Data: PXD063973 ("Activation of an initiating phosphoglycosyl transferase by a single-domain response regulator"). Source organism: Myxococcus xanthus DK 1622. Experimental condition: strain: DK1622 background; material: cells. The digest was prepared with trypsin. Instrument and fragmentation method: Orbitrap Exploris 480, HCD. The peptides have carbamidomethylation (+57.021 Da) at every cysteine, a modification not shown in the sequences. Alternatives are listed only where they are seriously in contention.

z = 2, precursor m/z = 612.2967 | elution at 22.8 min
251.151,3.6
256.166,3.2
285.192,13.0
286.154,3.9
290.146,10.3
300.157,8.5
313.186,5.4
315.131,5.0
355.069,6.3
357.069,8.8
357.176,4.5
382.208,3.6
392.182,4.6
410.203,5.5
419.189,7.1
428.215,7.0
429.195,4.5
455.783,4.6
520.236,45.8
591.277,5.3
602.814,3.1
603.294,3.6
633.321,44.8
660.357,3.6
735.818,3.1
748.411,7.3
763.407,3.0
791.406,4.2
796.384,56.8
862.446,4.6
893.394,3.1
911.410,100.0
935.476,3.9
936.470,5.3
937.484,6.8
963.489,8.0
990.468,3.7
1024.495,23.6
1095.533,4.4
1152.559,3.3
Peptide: AGALDYITEDR
Reliability: firm
Error: -3.4 ppm; Backbone bonds with an ion: 9 of 10; Protein: histidine kinase (MXAN_0733, Q1DEC4); Residues: 107-117; Observed mass: 1222.579 Da; Order taken from the database: D10-R11
Interpreted peaks: 285.192 (a(4)); 290.146 (y(2)); 300.157 (int ALD); 313.186 (b(4)); 357.176 (int GALD); 392.182 (int LDY); 410.203 (b(5)-H2O); 419.189 (y(3)); 428.215 (b(5)); 520.236 (y(4)); 591.277 (b(6)); 603.294 (prec-H2O++); 633.321 (y(5)); 796.384 (y(6)); 893.394 (y(7)-H2O); 911.410 (y(7)); 1024.495 (y(8)); 1095.533 (y(9)); 1152.559 (y(10))